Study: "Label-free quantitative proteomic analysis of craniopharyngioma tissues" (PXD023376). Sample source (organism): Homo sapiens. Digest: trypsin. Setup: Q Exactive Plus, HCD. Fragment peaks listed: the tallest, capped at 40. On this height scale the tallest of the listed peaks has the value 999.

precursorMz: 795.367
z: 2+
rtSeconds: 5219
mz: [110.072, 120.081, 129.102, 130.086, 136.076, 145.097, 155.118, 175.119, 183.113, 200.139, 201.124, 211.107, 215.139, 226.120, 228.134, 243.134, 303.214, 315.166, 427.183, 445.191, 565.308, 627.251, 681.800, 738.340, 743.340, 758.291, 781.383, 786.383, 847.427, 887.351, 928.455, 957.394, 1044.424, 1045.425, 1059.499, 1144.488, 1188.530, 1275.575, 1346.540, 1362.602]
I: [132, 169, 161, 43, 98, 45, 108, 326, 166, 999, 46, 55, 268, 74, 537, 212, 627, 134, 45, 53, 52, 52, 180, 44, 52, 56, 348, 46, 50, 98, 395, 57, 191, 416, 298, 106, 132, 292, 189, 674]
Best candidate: NLSSEMFSEFDKR
Confidence in the match: 99%
Modifications: none
Theoretical neutral mass: 1588.7192 Da
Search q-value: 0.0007
Protein: Prolactin (PRL, P01236)
Location: 59-71
Precursor neutral mass: 1588.719 Da
Peak labels: a2 = 200.139, y11 = 1362.602, y2 = 303.214, b2 = 228.134, y7 = 928.455, y6 = 781.383, y1 = 175.119, y8 = 1059.499, y10 = 1275.575, y11++ = 681.800, imm F = 120.081, LS-H2O internal = 183.113, b3 = 315.166, y9 = 1188.530, b2-NH3 = 211.107, y4 = 565.308, LS internal = 201.124, y12++ = 738.340